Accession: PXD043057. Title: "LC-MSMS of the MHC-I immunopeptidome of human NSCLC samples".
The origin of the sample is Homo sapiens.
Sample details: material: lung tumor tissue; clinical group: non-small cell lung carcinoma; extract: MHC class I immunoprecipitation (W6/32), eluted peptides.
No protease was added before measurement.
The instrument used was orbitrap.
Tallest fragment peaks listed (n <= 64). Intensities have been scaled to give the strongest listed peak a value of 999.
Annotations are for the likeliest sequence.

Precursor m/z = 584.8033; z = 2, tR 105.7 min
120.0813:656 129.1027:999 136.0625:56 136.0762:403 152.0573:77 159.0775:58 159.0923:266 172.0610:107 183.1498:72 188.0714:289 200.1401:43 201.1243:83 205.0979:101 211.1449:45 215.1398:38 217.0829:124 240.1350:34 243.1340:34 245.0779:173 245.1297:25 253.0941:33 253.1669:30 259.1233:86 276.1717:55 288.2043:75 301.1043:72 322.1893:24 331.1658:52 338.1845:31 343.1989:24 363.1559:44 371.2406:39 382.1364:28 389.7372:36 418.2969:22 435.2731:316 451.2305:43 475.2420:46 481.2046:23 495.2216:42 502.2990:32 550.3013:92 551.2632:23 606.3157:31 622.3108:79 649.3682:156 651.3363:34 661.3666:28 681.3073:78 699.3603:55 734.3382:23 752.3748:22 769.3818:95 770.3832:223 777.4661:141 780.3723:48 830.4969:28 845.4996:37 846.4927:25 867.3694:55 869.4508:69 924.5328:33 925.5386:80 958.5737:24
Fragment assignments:
120.0813,immonium F
217.0829,a2
245.0779,b2
322.1893,y2
343.1989,KVD internal
435.2731,y3
550.3013,y4
649.3682,y5
734.3382,b6
777.4661,y6
924.5328,y7
ID: DEFKVDIRF
Match confidence: 0.99
Modifications: none
Chemical formula: C54H81N13O16
Monoisotopic mass: 1167.5924 Da
Backbone bonds with an ion: 6 of 8
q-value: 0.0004
Organism: Homo sapiens
Precursor neutral mass: 1167.592 Da